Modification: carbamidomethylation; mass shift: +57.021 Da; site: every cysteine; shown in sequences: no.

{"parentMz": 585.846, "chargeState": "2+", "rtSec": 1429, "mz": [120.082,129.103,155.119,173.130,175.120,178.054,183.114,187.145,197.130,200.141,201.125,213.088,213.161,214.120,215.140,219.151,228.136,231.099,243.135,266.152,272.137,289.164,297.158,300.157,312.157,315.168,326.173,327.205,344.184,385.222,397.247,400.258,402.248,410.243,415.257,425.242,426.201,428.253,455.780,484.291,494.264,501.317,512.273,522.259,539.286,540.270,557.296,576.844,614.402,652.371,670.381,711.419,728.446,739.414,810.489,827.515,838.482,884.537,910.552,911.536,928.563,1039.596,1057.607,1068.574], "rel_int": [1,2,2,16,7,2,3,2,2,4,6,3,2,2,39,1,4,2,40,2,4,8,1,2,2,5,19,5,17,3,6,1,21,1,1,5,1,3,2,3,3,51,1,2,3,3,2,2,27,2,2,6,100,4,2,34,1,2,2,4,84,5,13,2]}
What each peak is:
y1 +R 175.12
y2 +N 289.16
y3 +L 402.25
y4 +V 501.32
y5 +I 614.40
y6 +N 728.45
y7 +V 827.52
y8 +T 928.56
y9 +E 1057.61
b2 +LE 243.14
b3 +T 344.18
b5 +VN 557.30
b6 +I 670.38
y2-NH3 272.14
y3-NH3 385.22
y4-NH3 484.29
y6-NH3 711.42
y7-NH3 810.49
y8-H2O 910.55
y8-NH3 911.54
y8-H2O²⁺ 455.78
y9-H2O 1039.60
b3-H2O 326.17
b4-H2O 425.24
b5-H2O 539.29
b5-NH3 540.27
b6-H2O 652.37
a2 215.14
p-H2O²⁺ 576.84
int. TV-CO 173.13
int. TV-H2O 183.11
int. NI-CO 200.14
int. TV 201.13
int. ET-H2O 213.09
int. IV 213.16
int. VN 214.12
int. NI 228.14
int. ET 231.10
int. TVN-H2O 297.16
int. TVN 315.17
int. VNI 327.21
int. TVNI 428.25
Candidate sequences: {"LETVNIVLNR": "99%"}
Elemental formula: C51H91N15O16
Intensity explained: 93%
Source protein: Serine hydroxymethyltransferase (glyA, A0A2C9CE24)
Protein positions: 331-340
Precursor neutral mass: 1169.677 Da
Specificity: one end was not made by the enzyme
Residues the ladder does not order: none

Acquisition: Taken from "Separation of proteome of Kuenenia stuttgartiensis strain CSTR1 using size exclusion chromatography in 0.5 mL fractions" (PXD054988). Species sampled: Candidatus Kuenenia stuttgartensis. Digestion enzyme: trypsin. How were the spectra acquired? On Orbitrap Fusion, using HCD.